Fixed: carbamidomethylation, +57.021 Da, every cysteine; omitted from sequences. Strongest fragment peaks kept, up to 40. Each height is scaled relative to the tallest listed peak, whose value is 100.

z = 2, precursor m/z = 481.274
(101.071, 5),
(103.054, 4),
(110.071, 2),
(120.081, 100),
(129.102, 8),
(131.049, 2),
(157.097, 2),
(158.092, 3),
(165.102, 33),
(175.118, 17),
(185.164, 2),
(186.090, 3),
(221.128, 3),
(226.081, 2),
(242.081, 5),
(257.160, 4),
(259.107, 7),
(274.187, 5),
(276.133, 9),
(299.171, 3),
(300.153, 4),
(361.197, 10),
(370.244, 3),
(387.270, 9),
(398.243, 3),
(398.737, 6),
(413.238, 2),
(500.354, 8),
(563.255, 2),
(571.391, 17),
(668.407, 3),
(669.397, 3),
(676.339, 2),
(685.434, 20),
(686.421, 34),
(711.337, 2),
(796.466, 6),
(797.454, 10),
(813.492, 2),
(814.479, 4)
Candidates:
1. FQN[Deamidated]ALLVR - likely, 75%
2. FQN[Deamidated]ALIVR - long shot, 20%
Neutral mass: 960.533 Da
Labelled peaks, taking the likeliest candidate: 101.071 (Imm-Q), 120.081 (Imm-F), 158.092 (y1-NH3), 175.118 (y1), 257.160 (y2-NH3), 259.107 (b2-NH3), 274.187 (y2), 276.133 (b2), 300.153 (internal N[Deamidated]AL), 370.244 (y3-NH3), 387.270 (y3), 413.238 (internal N[Deamidated]ALL), 500.354 (y4), 571.391 (y5), 669.397 (y6-NH3), 686.421 (y6), 797.454 (y7-NH3), 814.479 (y7)

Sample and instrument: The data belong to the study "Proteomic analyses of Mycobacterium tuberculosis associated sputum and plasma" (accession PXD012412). Organisms in this study: Mycobacterium tuberculosis and Homo sapiens. Protein cleavage by trypsin. Instrument used: Q Exactive. Fragmentation used: HCD.